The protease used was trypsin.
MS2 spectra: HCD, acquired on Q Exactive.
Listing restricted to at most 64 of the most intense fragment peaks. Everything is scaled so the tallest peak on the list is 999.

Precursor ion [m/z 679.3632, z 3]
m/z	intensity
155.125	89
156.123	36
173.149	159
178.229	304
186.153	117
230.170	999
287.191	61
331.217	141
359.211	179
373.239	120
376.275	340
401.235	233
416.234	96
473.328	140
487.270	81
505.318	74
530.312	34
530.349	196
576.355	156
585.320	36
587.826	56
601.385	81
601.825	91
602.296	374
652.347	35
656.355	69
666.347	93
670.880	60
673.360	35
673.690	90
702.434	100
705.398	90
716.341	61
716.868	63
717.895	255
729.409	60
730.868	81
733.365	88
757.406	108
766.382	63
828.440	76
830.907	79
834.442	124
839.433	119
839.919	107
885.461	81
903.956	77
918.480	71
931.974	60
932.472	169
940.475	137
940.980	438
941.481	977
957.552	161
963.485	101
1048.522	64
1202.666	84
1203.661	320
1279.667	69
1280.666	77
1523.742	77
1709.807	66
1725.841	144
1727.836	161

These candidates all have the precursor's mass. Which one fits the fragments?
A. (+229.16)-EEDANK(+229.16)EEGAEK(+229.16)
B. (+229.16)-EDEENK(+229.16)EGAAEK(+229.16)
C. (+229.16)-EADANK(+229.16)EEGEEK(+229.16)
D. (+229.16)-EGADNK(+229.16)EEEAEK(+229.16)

Choose D, (+229.16)-EGADNK(+229.16)EEEAEK(+229.16).

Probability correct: 99%
Matched peaks: 376.275 is y1 +K(+229.16), 505.318 is y2 +E, 576.355 is y3 +A, 705.398 is y4 +E, 834.442 is y5 +E, 963.485 is y6 +E, 717.895 is y8^2 +NK(+229.16), 839.433 is y11^2 +GAD, 359.211 is b1 +(+229.16)-E, 416.234 is b2 +G, 487.270 is b3 +A, 602.296 is b4 +D, 716.341 is b5 +N, 601.825 is b7^2 +K(+229.16)E, 666.347 is b8^2 +E, 730.868 is b9^2 +E, 766.382 is b10^2 +A, 830.907 is b11^2 +E, 331.217 is a1, 673.360 is parent-H2O^3, 673.690 is parent-NH3^3, 230.170 is intact tag